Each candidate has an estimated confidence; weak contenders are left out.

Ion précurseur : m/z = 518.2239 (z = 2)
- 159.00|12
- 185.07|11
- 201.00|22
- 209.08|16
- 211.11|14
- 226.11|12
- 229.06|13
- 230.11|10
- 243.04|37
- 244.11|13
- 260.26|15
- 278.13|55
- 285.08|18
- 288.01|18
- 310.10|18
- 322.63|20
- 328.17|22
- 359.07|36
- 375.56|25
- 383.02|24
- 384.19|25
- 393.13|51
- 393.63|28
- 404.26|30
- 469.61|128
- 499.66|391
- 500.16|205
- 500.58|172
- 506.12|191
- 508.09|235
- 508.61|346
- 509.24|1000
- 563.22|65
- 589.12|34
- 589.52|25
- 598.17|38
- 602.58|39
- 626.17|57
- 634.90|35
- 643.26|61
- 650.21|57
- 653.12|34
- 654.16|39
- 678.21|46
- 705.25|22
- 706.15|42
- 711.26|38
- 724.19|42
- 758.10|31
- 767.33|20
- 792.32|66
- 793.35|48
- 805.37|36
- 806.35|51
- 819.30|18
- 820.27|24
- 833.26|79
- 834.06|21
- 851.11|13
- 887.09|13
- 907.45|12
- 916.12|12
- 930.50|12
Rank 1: QNDDGLDMK
Confidence: 0.99
Modifications: none
Formula: C40H66N12O18S
Explained intensity: 36%
Bond coverage: 6 of 8
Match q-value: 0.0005
Source protein: Nucleolar protein 4 (NOP4, P37838)
Species: Saccharomyces cerevisiae
Measured neutral mass: 1034.433 Da
Stretches of unproven order: Q1-N2, M8-K9
Annotation:
- 278.13: y2
- 393.13: y3
- 506.12: y4
- 563.22: y5
- 678.21: y6
- 243.04: b2
- 643.26: b6
- 626.17: b6-NH3
- 509.24: p-H2O++

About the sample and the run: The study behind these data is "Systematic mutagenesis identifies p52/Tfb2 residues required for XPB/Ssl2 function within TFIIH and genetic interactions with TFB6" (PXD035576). Material from Saccharomyces cerevisiae was analysed. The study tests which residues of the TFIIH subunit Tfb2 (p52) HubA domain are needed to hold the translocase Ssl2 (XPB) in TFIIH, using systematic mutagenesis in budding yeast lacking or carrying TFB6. Sample conditions: material: Rad3-protein A immunoprecipitate (TFIIH) from whole-cell extract; medium: CSM minus leucine; extract: IgG pull-down, TEV elution, trypsin digest. Protein cleavage by trypsin. MS instrument: Orbitrap Eclipse. MS2 resolution: low (0.5 m/z tolerance).